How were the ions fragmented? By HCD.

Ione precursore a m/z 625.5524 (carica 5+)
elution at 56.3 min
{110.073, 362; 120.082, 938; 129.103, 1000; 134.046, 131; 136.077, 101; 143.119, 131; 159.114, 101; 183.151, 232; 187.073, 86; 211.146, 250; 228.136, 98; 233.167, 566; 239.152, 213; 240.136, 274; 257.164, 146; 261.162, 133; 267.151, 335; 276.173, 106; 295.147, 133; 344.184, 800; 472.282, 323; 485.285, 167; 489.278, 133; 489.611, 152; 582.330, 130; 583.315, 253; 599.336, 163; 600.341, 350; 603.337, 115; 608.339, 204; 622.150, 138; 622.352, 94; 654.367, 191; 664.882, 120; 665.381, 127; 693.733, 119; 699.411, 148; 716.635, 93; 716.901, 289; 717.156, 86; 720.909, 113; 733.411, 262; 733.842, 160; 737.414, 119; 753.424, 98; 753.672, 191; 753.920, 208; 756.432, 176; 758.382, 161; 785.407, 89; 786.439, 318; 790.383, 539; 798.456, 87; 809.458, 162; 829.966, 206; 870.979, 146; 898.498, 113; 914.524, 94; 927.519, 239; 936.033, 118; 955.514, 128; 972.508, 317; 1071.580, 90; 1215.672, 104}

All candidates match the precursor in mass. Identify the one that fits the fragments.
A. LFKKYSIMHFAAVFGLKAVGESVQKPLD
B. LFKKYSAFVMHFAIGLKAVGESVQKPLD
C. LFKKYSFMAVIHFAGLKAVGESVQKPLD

Candidate C. Compare the matched b and y ions: 12 for A, 14 for B and 24 for C.

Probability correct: 99%
Peak identities:
Imm-H 110.073
Imm-F 120.082
y1 134.046
Imm-Y 136.077
int. PL-CO 183.151
int. GE 187.073
int. PL 211.146
int. VQ 228.136
a2 233.167
int. QK 257.164
b2 261.162
int. FK 276.173
y3 344.184
y4 472.282
b12+++ 489.278
b12+++ 13C 489.611
y5-H2O 582.330
y5-NH3 583.315
y17+++ 599.336
y5 600.341
b10++ 608.339
p-NH3^5 622.150
p-NH3^5 13C 622.352
b11++ 664.882
b11++ 13C 665.381
y20+++ 693.733
y6 699.411
y14++ 720.909
b12++ 733.411
y21+++ 737.414
y15++ 756.432
y7 786.439
y16++ 829.966
b15++ 870.979
y17++ 898.498
b7 914.524
b16++ 927.519
y9 972.508
y10 1071.580
b10 1215.672